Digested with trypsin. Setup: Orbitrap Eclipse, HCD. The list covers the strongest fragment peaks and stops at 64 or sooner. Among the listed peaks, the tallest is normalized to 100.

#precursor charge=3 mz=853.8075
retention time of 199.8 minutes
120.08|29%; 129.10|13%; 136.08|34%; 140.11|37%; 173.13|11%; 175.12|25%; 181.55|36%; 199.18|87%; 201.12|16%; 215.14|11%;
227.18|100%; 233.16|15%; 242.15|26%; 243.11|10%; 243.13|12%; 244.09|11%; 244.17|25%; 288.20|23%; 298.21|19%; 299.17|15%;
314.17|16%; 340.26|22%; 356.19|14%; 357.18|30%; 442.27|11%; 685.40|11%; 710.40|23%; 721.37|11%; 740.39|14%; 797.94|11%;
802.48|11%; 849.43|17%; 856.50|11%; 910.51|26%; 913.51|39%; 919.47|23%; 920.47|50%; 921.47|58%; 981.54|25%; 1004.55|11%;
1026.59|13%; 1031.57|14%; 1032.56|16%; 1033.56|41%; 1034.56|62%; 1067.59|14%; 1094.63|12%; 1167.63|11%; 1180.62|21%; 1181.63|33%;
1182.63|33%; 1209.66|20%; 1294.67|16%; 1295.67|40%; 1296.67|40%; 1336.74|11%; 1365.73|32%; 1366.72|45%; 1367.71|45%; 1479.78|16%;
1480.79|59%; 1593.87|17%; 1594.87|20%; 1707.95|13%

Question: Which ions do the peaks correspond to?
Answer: y1 175.12, a2 199.18, b2 227.18, int. GGQ 243.11, y2 288.20, int. GQI 299.17, int. LEA 314.17, int. III 340.26, int. GGQI 356.19, y6 710.40, b8 740.39, y8 910.51, y9 981.54, y20(2+) 1031.57, y10 1094.63, y11 1209.66, y13 1365.73, y14 1480.79, y15 1593.87, y15 isotope 1594.87

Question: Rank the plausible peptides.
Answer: ILEAAGGQIIIDGVDIASIGLHDLR
Conf.: 98%

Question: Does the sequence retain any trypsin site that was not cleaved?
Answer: None.

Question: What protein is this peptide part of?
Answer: ATP-binding cassette sub-family C member 2 (ABCC2, Q92887, Homo sapiens), residues 1350 to 1374.

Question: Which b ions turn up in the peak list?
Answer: b2 and b8.